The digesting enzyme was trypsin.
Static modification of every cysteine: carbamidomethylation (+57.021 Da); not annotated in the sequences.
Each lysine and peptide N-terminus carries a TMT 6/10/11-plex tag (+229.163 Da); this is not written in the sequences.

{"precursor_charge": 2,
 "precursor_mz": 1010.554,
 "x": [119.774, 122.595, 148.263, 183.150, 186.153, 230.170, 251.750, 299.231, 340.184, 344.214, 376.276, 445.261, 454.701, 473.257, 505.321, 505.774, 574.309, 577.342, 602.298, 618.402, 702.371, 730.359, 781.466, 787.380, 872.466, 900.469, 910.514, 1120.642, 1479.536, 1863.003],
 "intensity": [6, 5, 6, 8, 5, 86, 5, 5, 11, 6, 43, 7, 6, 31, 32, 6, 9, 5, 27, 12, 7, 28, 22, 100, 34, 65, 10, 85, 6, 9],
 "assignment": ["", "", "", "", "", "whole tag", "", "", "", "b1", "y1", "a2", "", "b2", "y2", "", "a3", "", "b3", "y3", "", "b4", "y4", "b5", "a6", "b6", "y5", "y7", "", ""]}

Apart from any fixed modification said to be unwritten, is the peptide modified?
No, there is none to report.

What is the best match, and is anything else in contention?
NEEQGIPLEYLEK
Reliability: 99%

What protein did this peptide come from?
Deoxycytidine kinase (DCK, P27707), residues 195 to 207.